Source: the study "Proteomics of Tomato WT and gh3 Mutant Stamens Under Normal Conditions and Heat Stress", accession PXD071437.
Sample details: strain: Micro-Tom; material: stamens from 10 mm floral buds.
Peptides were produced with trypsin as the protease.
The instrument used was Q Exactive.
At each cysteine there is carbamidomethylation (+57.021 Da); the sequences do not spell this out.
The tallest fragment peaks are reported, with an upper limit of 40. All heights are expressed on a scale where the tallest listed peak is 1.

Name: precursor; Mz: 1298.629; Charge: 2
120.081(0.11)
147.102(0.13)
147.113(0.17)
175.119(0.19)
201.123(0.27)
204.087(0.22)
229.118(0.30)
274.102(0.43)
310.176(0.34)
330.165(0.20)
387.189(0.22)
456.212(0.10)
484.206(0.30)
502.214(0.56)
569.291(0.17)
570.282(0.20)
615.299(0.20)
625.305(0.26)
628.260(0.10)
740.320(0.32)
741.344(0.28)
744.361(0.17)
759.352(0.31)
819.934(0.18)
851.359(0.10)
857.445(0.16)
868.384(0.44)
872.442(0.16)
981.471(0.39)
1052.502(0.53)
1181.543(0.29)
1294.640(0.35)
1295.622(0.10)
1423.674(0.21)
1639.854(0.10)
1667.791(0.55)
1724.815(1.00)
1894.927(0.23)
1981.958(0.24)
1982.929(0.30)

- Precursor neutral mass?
  Subtract 1.00728 from the m/z and multiply the result by 2: 2595.243 Da.

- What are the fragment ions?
  * 120.081 = F immonium
* 147.113 = y1
* 201.123 = a2
* 229.118 = b2
* 274.102 = TGD internal
* 310.176 = y2
* 330.165 = b3
* 387.189 = b4
* 484.206 = b5-H2O
* 502.214 = b5
* 615.299 = b6
* 625.305 = y4
* 740.320 = y5
* 741.344 = b8-H2O
* 759.352 = b8
* 851.359 = y6-NH3
* 868.384 = y6
* 872.442 = b9
* 981.471 = y7
* 1052.502 = y8
* 1181.543 = y9
* 1294.640 = y10
* 1423.674 = y11
* 1667.791 = y13
* 1724.815 = y14
* 1894.927 = y16
* 1981.958 = y17

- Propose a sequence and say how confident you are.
  DLTGDISGLGPFELEALQDWEYK
Estimated confidence: near certain, 99%
Competing matches: nothing close